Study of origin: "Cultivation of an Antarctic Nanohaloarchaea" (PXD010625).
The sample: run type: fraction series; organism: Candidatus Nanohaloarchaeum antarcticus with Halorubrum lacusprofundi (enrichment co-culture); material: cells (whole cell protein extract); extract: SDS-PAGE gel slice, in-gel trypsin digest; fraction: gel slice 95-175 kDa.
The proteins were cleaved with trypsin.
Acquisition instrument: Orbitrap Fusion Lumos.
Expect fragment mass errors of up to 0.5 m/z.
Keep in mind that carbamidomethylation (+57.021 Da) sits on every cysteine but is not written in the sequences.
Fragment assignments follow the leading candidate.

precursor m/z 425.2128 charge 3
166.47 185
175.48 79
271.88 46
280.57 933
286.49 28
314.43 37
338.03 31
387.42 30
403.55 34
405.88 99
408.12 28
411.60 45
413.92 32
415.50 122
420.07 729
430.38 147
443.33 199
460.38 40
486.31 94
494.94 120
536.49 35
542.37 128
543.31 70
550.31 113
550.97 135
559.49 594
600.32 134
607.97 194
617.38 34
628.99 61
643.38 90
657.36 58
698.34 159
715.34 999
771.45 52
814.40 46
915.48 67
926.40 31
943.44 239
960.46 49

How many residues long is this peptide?
Peptide length = 11 residues.

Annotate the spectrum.
166.47: y_2 2+
460.38: y_3
280.57: y_4 2+
338.03: y_5 2+
430.38: y_8 2+
494.94: y_9 2+
486.31: b_4
600.32: b_6
715.34: b_7
814.40: b_8
943.44: b_9
443.33: y_3-NH3
542.37: y_4-NH3
657.36: y_5-NH3
771.45: y_7-NH3
698.34: b_7-NH3
926.40: b_9-NH3
550.31: b_10 2+ or y_10-H2O 2+
559.49: y_4 or y_10 2+

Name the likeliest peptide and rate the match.
REEAGGDVERR (confidence 99%)

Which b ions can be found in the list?
b4, b6, b7, b8 and b9.

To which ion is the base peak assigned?
The signal at m/z 715.34 corresponds to b_7, namely the first 7 residues (REEAGGD), charge 1+.